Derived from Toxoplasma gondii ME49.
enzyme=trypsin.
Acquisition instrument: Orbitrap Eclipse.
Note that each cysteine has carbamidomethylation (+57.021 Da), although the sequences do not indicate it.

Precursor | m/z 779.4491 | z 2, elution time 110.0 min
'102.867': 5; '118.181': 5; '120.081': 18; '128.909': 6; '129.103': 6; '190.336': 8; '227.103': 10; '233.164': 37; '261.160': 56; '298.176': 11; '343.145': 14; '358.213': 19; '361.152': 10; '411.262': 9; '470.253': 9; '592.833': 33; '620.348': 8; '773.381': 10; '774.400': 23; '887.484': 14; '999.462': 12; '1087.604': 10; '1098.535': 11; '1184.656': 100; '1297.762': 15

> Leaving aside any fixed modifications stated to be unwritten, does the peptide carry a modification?
No modifications to list.

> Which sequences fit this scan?
#1 LFLPSLISELSPNK, 99%

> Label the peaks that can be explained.
120.081 is immonium F, 129.103 is y1-H2O, 233.164 is a2, 261.160 is b2, 298.176 is int. LPS, 358.213 is y3, 411.262 is int. LPSL, 592.833 is y11(2+), 774.400 is y7, 887.484 is y8, 1087.604 is y10, 1184.656 is y11, 1297.762 is b12

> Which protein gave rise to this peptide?
AT hook motif-containing protein (TGME49_309250, S8ESA1), residues 2663 to 2676.

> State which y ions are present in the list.
y3, y7, y8, y10 and y11.